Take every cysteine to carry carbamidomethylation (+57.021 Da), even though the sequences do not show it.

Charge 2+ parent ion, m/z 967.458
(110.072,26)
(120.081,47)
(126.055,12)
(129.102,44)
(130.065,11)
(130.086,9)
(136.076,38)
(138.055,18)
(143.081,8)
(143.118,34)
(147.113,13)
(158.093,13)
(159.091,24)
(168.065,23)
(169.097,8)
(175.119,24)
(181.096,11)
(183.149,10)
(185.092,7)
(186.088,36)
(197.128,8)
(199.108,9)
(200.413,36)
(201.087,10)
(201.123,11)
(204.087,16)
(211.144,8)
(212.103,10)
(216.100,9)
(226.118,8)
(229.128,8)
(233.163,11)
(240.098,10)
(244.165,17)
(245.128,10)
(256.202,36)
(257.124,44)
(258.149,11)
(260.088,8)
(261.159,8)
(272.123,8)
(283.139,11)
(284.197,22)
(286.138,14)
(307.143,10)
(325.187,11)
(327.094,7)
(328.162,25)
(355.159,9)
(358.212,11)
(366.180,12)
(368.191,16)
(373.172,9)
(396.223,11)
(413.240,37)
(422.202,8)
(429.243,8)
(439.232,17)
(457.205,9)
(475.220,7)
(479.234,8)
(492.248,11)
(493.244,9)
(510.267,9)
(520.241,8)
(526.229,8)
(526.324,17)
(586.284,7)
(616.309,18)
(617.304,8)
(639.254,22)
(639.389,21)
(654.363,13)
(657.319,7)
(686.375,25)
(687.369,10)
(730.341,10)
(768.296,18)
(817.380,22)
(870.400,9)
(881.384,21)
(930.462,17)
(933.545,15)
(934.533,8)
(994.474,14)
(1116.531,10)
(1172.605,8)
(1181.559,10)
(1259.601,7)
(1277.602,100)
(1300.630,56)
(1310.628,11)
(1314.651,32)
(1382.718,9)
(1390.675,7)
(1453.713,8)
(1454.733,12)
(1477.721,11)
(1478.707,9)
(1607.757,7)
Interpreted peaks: 147.113 y1 +K; 307.143 y2 +C; 479.234 y4 +AT; 639.254 y5 +C; 768.296 y6 +E; 881.384 y7 +L; 994.474 y8 +L; 1277.602 y10 +PW; 1390.675 y11 +L; 1477.721 y12 +S; 186.088 b2 +NA; 257.124 b3 +A; 328.162 b4 +A; 457.205 b5 +E; 657.319 b7 +SL; 129.102 y1-H2O; 130.086 y1-NH3; 1259.601 y10-H2O; 240.098 b3-NH3; 526.229 b6-H2O; 158.093 a2; 229.128 a3; 272.123 internal AAE; 159.091 Imm-W
Rank 1: NAAAESLPWLLECATCK
Conf.: very strong, 99%
PTMs: only the fixed ones; Molecular formula: C83H132N22O27S2; Monoisotopic mass: 1932.9074 Da; Share of listed intensity explained: 30%; Bond coverage: 13 of 16; From protein: Uncharacterized protein (GEV33_010965, A0A8J6HC86); Taxon: Tenebrio molitor

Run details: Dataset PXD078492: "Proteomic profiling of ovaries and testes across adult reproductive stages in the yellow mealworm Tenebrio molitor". The material is from Tenebrio molitor. Cleaved with trypsin. Which instrument and fragmentation? Q Exactive HF and HCD.